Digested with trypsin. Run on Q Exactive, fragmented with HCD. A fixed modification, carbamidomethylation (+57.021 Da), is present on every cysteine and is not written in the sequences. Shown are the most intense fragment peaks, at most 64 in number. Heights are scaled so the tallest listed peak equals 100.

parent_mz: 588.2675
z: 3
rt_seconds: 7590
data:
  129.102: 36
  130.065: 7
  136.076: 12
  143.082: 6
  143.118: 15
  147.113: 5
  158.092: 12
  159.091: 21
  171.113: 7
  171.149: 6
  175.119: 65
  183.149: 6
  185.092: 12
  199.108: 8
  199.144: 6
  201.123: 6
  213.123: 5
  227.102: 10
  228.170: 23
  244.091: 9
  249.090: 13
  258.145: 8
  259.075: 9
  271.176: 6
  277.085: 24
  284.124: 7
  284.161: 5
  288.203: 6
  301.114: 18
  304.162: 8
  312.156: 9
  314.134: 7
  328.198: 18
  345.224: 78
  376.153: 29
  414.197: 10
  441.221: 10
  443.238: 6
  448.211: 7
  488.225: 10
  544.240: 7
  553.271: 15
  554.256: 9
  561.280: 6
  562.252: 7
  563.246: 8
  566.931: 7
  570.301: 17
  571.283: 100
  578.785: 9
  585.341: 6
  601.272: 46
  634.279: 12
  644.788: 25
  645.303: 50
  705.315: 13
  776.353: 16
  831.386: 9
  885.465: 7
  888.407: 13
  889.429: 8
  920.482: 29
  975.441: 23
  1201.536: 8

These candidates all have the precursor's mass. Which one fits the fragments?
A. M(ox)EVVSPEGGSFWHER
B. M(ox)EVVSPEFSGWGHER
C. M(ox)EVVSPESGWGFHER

Selected: C, M(ox)EVVSPESGWGFHER. Compare the matched b and y ions: 11 for A, 11 for B and 14 for C.

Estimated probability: 0.99
Peak assignments: y1 175.12 | y5 645.30 | y10++ 601.27 | b3 376.15 | y11++ 644.79 | b2 277.09 | y8 975.44 | imm W 159.09 | a2 249.09 | y7 888.41 | y1-NH3 158.09 | y8++ 488.23 | y3 441.22 | b3-CH4SO 312.16 | y6 831.39 | b2-H2O 259.08 | y10 1201.54 | y2 304.16 | internal SPE 314.13 | b5 562.25 | b5-H2O 544.24 | precursor-CH4SO+++ 566.93 | internal VSP 284.16